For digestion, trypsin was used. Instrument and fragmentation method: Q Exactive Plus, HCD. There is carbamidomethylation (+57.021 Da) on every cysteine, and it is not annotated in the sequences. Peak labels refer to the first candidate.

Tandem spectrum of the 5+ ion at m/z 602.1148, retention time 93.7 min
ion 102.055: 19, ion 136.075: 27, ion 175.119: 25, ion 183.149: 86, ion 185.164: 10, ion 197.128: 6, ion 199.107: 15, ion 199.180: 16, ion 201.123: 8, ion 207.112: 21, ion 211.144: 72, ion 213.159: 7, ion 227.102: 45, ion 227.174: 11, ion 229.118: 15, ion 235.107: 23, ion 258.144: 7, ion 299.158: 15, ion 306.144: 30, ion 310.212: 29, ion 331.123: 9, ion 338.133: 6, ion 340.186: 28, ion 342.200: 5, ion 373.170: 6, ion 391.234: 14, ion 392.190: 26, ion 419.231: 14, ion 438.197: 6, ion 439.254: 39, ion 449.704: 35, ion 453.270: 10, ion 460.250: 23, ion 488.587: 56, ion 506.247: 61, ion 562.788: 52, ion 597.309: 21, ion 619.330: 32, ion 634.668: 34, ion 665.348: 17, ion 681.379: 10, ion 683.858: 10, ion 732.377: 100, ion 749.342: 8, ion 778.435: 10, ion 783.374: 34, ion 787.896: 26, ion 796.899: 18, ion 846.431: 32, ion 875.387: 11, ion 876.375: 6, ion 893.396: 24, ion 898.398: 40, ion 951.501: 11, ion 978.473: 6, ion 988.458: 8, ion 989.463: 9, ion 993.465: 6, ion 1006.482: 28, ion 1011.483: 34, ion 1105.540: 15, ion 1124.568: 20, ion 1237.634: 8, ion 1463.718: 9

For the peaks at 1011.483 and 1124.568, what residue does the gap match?
The separation is 113.085, consistent with leucine or isoleucine (L/I) at residue mass 113.084.

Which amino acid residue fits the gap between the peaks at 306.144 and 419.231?
The gap amounts to 113.087; the matching residue is leucine or isoleucine (L/I) at residue mass 113.084.

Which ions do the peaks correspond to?
mz,ion
175.119,y1 +R
460.250,y4 +GID
597.309,y5 +H
299.158,y5(2+)
783.374,y7 +GE
392.190,y7(2+)
898.398,y8 +D
449.704,y8(2+)
1011.483,y9 +L
506.247,y9(2+)
1124.568,y10 +L
562.788,y10(2+)
619.330,y11(2+) +I
732.377,y13(2+) +PE
488.587,y13(3+)
796.899,y14(2+) +E
846.431,y15(2+) +V
951.501,y17(2+) +PI
634.668,y17(3+)
235.107,b2 +YA
306.144,b3 +A
419.231,b4 +I
749.342,b7 +SQD
893.396,b9 +SG
1006.482,b10 +L
1105.540,b11 +V
993.465,y9-18
787.896,y14-18(2+)
875.387,b9-18
876.375,b9-17
989.463,b10-17
207.112,a2
391.234,a4
183.149,int. PI-28
185.164,int. LV-28
197.128,int. VP
199.107,int. EP-28
199.180,int. IL-28
201.123,int. IS
211.144,int. PI
213.159,int. LV
227.102,int. EP
227.174,int. IL
229.118,int. VE
258.144,int. SGL
310.212,int. LVP
331.123,int. SQD
340.186,int. PEI
342.200,int. IVE
373.170,int. DSGL
439.254,int. PIVE
453.270,int. PEIL
665.348,int. PIVEPE
681.379,int. PEILLD
102.055,immonium E
136.075,immonium Y

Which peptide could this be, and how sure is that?
YAAISQDSGLVPIVEPEILLDGEHGIDR, 99%

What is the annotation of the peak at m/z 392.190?
The signal at m/z 392.190 is annotated y7(2+): the last 7 residues (GEHGIDR), charge 2+.

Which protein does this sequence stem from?
Fructose-bisphosphate aldolase (AXG93_4542s1060, A0A176W271), residues 211 to 238.

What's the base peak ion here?
m/z 732.377 is due to y13(2+), that is, the last 13 residues (PEILLDGEHGIDR), charge 2+.